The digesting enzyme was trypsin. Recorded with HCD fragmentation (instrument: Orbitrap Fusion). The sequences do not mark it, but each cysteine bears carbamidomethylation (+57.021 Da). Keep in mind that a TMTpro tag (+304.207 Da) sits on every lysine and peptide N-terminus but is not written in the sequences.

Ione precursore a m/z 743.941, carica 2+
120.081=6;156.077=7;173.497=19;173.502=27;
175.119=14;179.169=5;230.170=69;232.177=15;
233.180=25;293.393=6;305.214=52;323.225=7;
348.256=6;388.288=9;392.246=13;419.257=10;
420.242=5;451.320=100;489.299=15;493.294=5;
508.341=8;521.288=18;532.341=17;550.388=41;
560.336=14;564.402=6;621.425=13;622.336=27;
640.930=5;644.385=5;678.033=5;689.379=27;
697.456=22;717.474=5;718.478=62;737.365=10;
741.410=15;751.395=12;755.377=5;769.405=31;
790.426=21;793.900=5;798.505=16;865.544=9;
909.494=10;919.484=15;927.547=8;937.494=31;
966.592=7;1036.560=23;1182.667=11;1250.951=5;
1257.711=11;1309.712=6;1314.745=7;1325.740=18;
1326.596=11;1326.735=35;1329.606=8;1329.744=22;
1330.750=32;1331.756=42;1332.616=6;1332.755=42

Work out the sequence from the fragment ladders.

Precursor: m/z 743.941; charge: 2+; neutral mass: 1485.867 Da.

y-ion ladder, read starting at the C-terminus, from H2O plus a proton (19.018):
y1 451.320: +432.302 = K(+304.21)
y2 550.388: +99.068 = V
y3 621.425: +71.037 = A
y4 718.478: +97.053 = P
y5 865.544: +147.066 = F
y6 966.592: +101.048 = T
Mass difference, last y ion to MH+: 520.28 = a gap that fits D + T, or E + S, after taking off the terminal +304.21 (order open)

b-ion series, N-terminus onward, starting at 1.007 (a proton):
b1 392.246: +391.239 = S with the terminal +304.21
b2 521.288: +129.042 = E
b3 622.336: +101.048 = T
b4 769.405: +147.069 = F
b6 937.494: +168.089 = a gap that fits A + P (order open)
b7 1036.560: +99.066 = V
What remains between the final b ion and the whole peptide (MH+, less water)? 432.30 = K(+304.21)

The matched peptide is SETFPAVK, calculated mass 1485.869 Da.

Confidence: secure
Peak annotations: y1 (451.32); y4 (718.48); whole tag (305.21); y2 (550.39); b6 (937.49); b4 (769.41); b3 (622.34); b7 (1036.56); b2 (521.29); a4 (741.41); b6-H2O (919.48); b1 (392.25); y3 (621.43); b4-H2O (751.40); a6 (909.49); y5 (865.54); y6 (966.59); immonium F (120.08); a2 (493.29)